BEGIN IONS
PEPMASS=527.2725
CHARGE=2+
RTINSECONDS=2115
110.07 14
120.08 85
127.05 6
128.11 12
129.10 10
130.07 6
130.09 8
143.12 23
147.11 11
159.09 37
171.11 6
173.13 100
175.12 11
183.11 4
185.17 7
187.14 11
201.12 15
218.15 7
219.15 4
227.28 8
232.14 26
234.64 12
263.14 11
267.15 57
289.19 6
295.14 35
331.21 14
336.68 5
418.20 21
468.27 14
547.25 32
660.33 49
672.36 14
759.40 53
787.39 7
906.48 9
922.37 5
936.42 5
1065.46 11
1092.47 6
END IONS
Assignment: FFVIEGEGR, 0.99
Modifications: none | Mass error: +1.3 ppm | Share of listed intensity explained: 49% | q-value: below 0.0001 | Neutral mass: 1052.530 Da
Peak assignments:
  120.08 immonium F
  267.15 a2
  759.40 y7
  660.33 y6
  295.14 b2
  547.25 y5
  232.14 y2
  418.20 y4
  175.12 y1
  906.48 y8

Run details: Digestion protease: trypsin. Fragmentation mode: HCD.